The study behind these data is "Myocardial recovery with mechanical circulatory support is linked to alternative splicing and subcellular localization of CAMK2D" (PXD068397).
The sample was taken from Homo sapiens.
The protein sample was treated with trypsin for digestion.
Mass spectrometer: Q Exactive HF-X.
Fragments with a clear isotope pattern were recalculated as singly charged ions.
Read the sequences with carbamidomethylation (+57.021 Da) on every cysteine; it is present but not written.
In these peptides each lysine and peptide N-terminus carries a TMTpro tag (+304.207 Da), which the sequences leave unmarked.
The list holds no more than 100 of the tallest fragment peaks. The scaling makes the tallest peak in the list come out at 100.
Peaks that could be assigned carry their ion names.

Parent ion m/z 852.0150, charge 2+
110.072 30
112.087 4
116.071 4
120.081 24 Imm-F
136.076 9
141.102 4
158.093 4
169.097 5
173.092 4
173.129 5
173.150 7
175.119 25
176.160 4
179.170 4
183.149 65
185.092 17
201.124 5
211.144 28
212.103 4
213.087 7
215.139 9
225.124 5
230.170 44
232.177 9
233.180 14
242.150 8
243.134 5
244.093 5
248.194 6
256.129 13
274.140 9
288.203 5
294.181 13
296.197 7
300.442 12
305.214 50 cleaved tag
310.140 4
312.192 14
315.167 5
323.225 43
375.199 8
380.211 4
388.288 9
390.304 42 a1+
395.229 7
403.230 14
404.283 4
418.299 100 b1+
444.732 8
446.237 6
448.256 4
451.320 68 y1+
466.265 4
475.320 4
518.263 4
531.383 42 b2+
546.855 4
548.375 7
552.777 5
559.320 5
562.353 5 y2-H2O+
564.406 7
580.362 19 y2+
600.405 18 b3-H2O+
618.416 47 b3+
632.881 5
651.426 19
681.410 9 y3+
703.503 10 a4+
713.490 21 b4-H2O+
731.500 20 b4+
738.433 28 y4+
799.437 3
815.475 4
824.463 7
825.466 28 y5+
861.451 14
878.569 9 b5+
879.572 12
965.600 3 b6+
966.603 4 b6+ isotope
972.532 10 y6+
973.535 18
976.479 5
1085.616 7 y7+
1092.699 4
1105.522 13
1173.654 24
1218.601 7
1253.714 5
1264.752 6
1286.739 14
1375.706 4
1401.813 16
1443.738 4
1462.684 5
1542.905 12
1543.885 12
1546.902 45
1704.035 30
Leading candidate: IISIFSGTEK
Conf.: very high
Could also be: none close
Modifications: only the fixed ones | Chemical formula: C66[13C]14H133N13[15N]4O22 | Error: -0.5 ppm | Bonds covered: 9 of 9 | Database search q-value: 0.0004 | Protein match: Serine/threonine-protein kinase PAK 2 (PAK2, Q13177) | Position in protein: 53-62 | Taxon: Homo sapiens | Precursor neutral mass: 1702.015 Da | Order not fixed by the main ion series: none